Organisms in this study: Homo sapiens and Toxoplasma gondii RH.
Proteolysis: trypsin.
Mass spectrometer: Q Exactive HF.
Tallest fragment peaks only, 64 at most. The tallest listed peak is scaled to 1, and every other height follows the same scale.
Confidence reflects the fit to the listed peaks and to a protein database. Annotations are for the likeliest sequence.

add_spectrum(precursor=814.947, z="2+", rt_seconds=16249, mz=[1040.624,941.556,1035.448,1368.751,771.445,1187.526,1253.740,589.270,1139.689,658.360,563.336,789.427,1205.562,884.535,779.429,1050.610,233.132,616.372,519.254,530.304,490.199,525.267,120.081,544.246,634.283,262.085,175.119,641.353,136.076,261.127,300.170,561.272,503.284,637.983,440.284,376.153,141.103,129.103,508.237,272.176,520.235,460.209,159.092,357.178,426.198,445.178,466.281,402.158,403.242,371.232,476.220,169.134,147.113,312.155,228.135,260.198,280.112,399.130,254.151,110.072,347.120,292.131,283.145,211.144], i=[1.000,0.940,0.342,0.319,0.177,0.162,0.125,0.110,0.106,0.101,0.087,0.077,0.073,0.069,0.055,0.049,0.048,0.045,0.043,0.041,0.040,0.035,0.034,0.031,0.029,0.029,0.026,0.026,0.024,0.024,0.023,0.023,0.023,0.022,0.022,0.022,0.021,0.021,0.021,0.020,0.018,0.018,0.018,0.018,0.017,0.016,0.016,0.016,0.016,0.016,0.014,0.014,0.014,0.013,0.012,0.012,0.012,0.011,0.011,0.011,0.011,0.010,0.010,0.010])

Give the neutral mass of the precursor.
Computed: 1627.879 Da. Method: (m/z − 1.00728) × 2.

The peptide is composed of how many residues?
15 amino acid residues.

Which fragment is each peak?
y10 1040.624, y9 941.556, y13 1368.751, y7 771.445, y12 1253.740, b5 589.270, y11 1139.689, y6 658.360, y8 884.535, a2 233.132, y5 530.304, b4 490.199, b5-CH4SO 525.267, y1 175.119, b2 261.127, a5 561.272, b3 376.153, b4-CH4SO 426.198, b3-CH4SO 312.155, int(LN) 228.135

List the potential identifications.
M[+15.9949]IDNVVGLIQGALNR, 0.99

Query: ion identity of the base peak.
The signal at m/z 1040.624 is annotated y10: the last 10 residues (VGLIQGALNR), charge 1+.

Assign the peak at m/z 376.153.
For m/z 376.153, the assignment is b3: the first 3 residues (MID), charge 1+.